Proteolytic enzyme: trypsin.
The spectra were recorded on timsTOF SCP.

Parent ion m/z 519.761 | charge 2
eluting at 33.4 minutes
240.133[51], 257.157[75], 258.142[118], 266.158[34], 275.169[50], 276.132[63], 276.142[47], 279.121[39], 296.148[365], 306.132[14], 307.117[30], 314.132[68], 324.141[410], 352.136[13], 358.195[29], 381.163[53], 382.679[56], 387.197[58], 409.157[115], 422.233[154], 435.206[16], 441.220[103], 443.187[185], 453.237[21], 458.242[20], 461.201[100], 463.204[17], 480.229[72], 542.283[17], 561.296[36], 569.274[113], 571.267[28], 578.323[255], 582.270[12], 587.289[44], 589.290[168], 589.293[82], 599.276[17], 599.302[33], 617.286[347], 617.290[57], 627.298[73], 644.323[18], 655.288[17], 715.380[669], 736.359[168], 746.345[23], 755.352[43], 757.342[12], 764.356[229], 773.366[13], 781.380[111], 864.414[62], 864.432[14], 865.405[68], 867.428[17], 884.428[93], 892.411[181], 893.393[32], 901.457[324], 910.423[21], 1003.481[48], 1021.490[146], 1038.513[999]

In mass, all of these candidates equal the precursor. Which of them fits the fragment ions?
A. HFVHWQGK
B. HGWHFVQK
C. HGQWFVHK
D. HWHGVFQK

It is D, HWHGVFQK.

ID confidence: 99%
Peak annotations:
275.17: y2+
422.23: y3+
578.32: y5+
715.38: y6+
358.20: y6++
901.46: y7+
324.14: b2+
461.20: b3+
617.29: b5+
764.36: b6+
382.68: b6++
892.41: b7+
257.16: y2-H2O+
258.14: y2-NH3+
561.30: y5-NH3+
884.43: y7-NH3+
306.13: b2-H2O+
443.19: b3-H2O+
599.28: b5-H2O+
746.35: b6-H2O+
296.15: a2+
589.29: a5+
736.36: a6+
864.41: a7+
1038.51: p+
276.13: internal-FQ
381.16: internal-WHG
441.22: internal-HGVF
480.23: internal-WHGV